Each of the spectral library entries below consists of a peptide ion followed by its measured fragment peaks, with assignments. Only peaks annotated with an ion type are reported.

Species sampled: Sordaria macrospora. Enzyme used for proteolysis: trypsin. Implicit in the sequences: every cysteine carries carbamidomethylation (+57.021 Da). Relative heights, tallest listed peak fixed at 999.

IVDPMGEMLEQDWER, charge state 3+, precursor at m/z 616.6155
175.119 (265) "y1+", 185.092 (33) "int(DP-CO)", 185.165 (311) "a2+", 187.071 (48) "int(GE)", 201.106 (100) "int(PM-CO)", 213.087 (61) "int(DP)", 213.160 (133) "b2+", 215.139 (49) "int(LE-CO)",
217.136 (96) "int(ML-CO)", 229.101 (98) "int(PM)", 243.134 (68) "int(LE)", 245.133 (44) "int(ML)", 286.122 (69) "int(PMG)", 287.134 (23) "y2-NH3+", 304.162 (144) "y2+", 318.113 (82) "int(MGE)",
328.185 (105) "b3+", 344.129 (53) "int(DPM)", 401.149 (55) "int(DPMG)", 415.164 (274) "int(PMGE)", 425.238 (23) "b4+", 473.218 (23) "y3-NH3+", 490.241 (556) "y3+", 546.205 (108) "int(PMGEM)",
556.277 (40) "b5+", 605.268 (499) "y4+", 613.298 (61) "b6+", 659.287 (105) "int(PMGEML)", 715.314 (200) "y5-H2O+", 716.299 (225) "y5-NH3+", 733.326 (773) "y5+", 742.343 (430) "b7+",
844.350 (203) "y6-H2O+", 845.343 (43) "y6-NH3+", 862.369 (999) "y6+", 873.387 (375) "b8+", 975.452 (451) "y7+", 986.460 (45) "b9+", 1106.492 (242) "y8+", 1292.548 (267) "y10+"
Probability correct: 0.99